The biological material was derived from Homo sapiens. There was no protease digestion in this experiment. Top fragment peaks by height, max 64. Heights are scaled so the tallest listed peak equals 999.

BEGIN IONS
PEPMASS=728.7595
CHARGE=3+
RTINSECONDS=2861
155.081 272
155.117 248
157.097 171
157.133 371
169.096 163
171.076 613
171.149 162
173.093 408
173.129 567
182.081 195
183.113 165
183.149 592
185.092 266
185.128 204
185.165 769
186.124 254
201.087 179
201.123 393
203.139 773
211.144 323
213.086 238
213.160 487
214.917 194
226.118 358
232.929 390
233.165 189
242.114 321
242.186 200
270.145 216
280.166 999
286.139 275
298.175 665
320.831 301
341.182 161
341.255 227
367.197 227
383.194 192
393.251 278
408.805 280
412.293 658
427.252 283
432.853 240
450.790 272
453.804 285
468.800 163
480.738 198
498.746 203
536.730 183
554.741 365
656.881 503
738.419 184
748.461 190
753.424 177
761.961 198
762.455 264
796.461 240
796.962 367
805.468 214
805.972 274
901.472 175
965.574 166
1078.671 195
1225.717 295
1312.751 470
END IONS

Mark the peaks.
203.139 is y2; 213.160 is b2; 341.255 is b3; 412.293 is b4; 965.574 is b9; 1078.671 is b10; 1225.717 is b11; 1312.751 is b12; 656.881 is b12++; 761.961 is b14++; 805.468 is b15++; 185.128 is y2-H2O; 796.461 is b15-H2O++; 796.962 is b15-NH3++; 185.165 is a2; 280.166 is SPL-H2O internal; 298.175 is SPL internal; 341.182 is PDK internal; 805.972 is b15++ M+1

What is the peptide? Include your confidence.
VLKAPDKNVIFSPLSISTALA (99%)

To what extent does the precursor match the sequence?
Calculation gives m/z 728.7595, hence an error of +0.1 ppm.

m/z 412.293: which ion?
It is b4 at m/z 412.293: the first 4 residues (VLKA), charge 1+.

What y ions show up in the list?
y2.